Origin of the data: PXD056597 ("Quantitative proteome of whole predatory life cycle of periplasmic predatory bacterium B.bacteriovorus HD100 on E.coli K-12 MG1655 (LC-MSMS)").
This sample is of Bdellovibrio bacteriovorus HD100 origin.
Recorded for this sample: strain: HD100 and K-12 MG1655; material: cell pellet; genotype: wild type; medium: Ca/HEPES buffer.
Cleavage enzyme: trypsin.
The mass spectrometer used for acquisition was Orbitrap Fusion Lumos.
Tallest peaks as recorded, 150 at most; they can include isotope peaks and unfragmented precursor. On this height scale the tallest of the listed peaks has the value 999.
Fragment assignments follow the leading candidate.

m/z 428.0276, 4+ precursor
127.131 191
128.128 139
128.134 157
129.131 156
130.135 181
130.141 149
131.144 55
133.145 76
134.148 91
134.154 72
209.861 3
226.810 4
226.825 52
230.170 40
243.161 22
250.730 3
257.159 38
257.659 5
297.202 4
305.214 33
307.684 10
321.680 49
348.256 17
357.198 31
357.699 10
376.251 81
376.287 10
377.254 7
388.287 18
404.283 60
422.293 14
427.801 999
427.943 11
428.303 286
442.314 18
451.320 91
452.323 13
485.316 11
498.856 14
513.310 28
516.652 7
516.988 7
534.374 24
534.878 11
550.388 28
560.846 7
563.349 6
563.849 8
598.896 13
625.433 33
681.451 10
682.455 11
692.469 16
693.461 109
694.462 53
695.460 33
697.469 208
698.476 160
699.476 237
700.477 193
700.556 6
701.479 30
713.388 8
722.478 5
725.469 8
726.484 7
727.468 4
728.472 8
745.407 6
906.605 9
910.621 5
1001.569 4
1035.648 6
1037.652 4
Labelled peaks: y(1) +K(tmtpro) at 451.320, y(2)++ +K(tmtpro) at 442.314, y(3)++ +L at 498.856, y(4)++ +A at 534.374, y(5)++ +E at 598.896, b(1) +(tmtpro)-A at 376.251, b(2) +H at 513.310, b(2)++ at 257.159, b(3)++ +E at 321.680, b(4) +A at 713.388, b(4)++ at 357.198, a(1) at 348.256, a(2) at 485.316, intact tag at 305.214, reporter at 127.131, reporter at 128.128, reporter at 128.134, reporter at 129.131, reporter at 130.135, reporter at 130.141, reporter at 131.144, reporter at 133.145, reporter at 134.148, reporter at 134.154, b(2)++ isotope at 257.659, b(4)++ isotope at 357.699, b(1) isotope at 377.254, y(1) isotope at 452.323, y(4)++ isotope at 534.878
Top candidate: (tmtpro)-AHEALK(tmtpro)K(tmtpro) [0.99]
Modified residues: a TMTpro tag on the N-terminus, a TMTpro tag on K6 and a TMTpro tag on K7 | Elemental formula: C59[13C]21H136N14[15N]6O19 | Theoretical neutral mass: 1708.0817 Da | Error: -0.3 ppm | Backbone bonds with an ion: 6 of 6 | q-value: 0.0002